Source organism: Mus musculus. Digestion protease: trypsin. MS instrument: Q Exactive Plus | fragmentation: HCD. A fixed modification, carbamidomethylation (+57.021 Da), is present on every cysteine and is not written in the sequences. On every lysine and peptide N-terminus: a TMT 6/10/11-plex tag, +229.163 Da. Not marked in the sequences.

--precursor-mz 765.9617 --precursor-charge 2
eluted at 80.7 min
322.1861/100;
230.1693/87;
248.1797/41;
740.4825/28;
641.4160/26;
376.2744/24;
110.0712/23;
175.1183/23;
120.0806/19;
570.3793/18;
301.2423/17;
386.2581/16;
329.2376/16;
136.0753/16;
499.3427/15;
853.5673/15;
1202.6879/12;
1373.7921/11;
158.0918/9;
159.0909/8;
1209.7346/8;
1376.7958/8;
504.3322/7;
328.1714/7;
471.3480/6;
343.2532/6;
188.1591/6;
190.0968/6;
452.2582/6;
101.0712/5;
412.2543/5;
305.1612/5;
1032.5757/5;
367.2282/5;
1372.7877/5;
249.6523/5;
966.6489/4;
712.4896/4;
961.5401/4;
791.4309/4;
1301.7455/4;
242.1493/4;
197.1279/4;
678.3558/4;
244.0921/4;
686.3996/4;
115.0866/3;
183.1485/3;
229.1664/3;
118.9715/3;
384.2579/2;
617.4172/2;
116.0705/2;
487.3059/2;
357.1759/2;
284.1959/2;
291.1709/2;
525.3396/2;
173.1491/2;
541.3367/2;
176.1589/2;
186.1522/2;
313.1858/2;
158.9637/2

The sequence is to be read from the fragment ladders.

The precursor has m/z 765.9617 and charge 2+, which gives a neutral mass of 1529.909 Da.

y series, read from the C-terminus, beginning at water plus a proton (19.018):
y1 175.1183: +156.1005 = R
y2 322.1861: +147.0678 = F
y 678.3558: +356.1697 = unidentified residues
y 791.4309: +113.0751 = L/I
y 961.5401: +170.1092 = a gap consistent with A + V, or G + L/I
y 1032.5757: +71.0356 = A
y 1202.6879: +170.1122 = a gap consistent with A + V, or G + L/I
Mass difference, last y ion to MH+: 328.23 = V with the terminal +229.16

b ions: N-terminus first, starting mass one proton (1.007):
b1 329.2376: +328.2303 = V with the terminal +229.16
b2 386.2581: +57.0205 = G
b3 499.3427: +113.0846 = L/I
b4 570.3793: +71.0366 = A
b5 641.4160: +71.0367 = A
b6 740.4825: +99.0665 = V
b7 853.5673: +113.0848 = L/I
b8 966.6489: +113.0816 = L/I
b10 1209.7346: +243.0857 = a gap consistent with D + Q, or E + N, or G + W
What is left from the last b ion to MH+ less water: 303.17 = a gap consistent with F + R

Together the steps give VGLAAVLL<gap 243.0857>FR, with each open stretch written as its mass. L stands for leucine or isoleucine, which have the same mass.

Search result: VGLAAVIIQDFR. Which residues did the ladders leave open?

The gap of 243.0857 is QD, calculated 243.086.
Peptide mass: 1529.913 Da (calculated).

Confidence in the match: 0.99
Interpreted peaks:
m/z 322.1861: y2
m/z 230.1693: intact tag
m/z 740.4825: b6
m/z 641.4160: b5
m/z 175.1183: y1
m/z 120.0806: F immonium
m/z 570.3793: b4
m/z 301.2423: a1
m/z 386.2581: b2
m/z 329.2376: b1
m/z 499.3427: b3
m/z 853.5673: b7
m/z 1202.6879: y11
m/z 158.0918: y1-NH3
m/z 1209.7346: b10
m/z 471.3480: a3
m/z 101.0712: Q immonium
m/z 305.1612: y2-NH3
m/z 1032.5757: y9
m/z 966.6489: b8
m/z 712.4896: a6
m/z 961.5401: y8
m/z 791.4309: y6
m/z 242.1493: internal IQ
m/z 678.3558: y5
m/z 244.0921: internal QD
m/z 357.1759: internal IQD
m/z 284.1959: internal AVI
m/z 313.1858: internal GLAA